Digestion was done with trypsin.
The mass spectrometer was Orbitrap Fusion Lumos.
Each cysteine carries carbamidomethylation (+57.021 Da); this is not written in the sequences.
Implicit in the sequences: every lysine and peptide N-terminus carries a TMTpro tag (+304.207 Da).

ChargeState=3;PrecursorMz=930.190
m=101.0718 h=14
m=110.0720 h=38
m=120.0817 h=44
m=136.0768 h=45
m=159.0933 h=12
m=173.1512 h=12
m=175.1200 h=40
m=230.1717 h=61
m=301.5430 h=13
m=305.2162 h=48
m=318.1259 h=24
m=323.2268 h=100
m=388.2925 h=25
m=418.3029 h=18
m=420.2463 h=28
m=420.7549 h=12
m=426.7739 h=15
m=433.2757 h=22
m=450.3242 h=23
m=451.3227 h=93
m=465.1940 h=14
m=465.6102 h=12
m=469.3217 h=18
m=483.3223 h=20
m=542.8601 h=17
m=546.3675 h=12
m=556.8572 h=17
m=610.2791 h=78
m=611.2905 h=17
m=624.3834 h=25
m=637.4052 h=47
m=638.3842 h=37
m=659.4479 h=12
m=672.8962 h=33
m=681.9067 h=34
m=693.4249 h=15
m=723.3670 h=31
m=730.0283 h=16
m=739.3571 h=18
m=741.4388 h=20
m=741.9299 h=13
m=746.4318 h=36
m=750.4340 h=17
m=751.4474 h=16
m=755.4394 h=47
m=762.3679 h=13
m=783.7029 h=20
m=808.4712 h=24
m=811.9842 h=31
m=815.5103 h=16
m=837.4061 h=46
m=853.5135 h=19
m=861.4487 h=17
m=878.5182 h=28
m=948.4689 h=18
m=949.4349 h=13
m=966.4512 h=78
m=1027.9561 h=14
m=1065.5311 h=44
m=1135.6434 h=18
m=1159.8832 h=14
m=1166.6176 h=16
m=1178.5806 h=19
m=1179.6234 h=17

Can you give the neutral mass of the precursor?
Computed: 2787.548 Da. Method: (m/z − 1.00728) × 3.

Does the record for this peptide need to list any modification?
No.

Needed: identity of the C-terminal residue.
Lysine [K].

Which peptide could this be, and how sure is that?
DKIFYSFLTQEGNWK
Conf.: 99%

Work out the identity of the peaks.
101.07 [imm(Q)], 120.08 [imm(F)], 136.08 [imm(Y)], 159.09 [imm(W)], 305.22 [cleaved tag], 420.25 [b1], 426.77 [b2^2+], 451.32 [y1], 483.32 [b3^2+], 556.86 [b4^2+], 637.41 [y2], 638.38 [b5^2+], 672.90 [b6-H2O^2+], 681.91 [b6^2+], 746.43 [b7-H2O^2+], 751.45 [y3], 755.44 [b7^2+], 808.47 [y4], 811.98 [b8^2+], 1166.62 [y7]

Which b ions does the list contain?
b1, b2, b3, b4, b5, b6, b7 and b8.

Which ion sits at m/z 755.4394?
The peak at m/z 755.4394 is assigned to b7^2+, which represents the first 7 residues (DKIFYSF), charge 2+.

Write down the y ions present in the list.
y1, y2, y3, y4 and y7.